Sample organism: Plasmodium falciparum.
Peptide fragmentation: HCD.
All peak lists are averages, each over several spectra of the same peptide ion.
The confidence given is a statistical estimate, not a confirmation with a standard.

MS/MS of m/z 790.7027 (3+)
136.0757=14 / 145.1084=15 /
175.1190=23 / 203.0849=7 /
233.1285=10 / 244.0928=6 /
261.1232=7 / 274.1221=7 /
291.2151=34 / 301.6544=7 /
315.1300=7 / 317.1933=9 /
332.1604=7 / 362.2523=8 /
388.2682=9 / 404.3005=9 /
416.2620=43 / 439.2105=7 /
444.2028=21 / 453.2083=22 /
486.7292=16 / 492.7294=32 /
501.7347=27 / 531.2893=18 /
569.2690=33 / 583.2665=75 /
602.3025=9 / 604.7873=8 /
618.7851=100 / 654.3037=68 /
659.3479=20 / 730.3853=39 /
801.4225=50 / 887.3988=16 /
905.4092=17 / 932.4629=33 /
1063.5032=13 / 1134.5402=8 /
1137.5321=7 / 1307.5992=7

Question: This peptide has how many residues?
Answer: Residue count: 21.

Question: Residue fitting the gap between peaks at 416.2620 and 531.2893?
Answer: Measured gap 115.0273 versus residue mass 115.0269: a match to aspartate (D).

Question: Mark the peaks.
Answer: 175.1190 -> y1 +R, 317.1933 -> y3 +AA, 416.2620 -> y4 +V, 531.2893 -> y5 +D, 659.3479 -> y6 +Q, 730.3853 -> y7 +A, 801.4225 -> y8 +A, 932.4629 -> y9 +M, 1063.5032 -> y10 +M, 1134.5402 -> y11 +A, 602.3025 -> b4, 301.6544 -> b4(2+), 905.4092 -> b7 +ESS, 453.2083 -> b7(2+), 501.7347 -> b8(2+) +P, 583.2665 -> b9(2+) +Y, 618.7851 -> b10(2+) +A, 1307.5992 -> b11 +A, 654.3037 -> b11(2+), 887.3988 -> b7-H2O, 444.2028 -> b7-H2O(2+), 492.7294 -> b8-H2O(2+), 203.0849 -> internal-AM, 233.1285 -> internal-PY-CO, 244.0928 -> internal-QD, 261.1232 -> internal-PY, 274.1221 -> internal-AAM, 315.1300 -> internal-AQD, 332.1604 -> internal-PYA, 136.0757 -> imm Y, 145.1084 -> cleaved tag

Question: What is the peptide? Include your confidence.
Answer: (itraq4)-ADRDESSPYAAMMAAQDVAAR [0.99]

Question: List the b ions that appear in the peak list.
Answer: b4, b7, b8, b9, b10 and b11.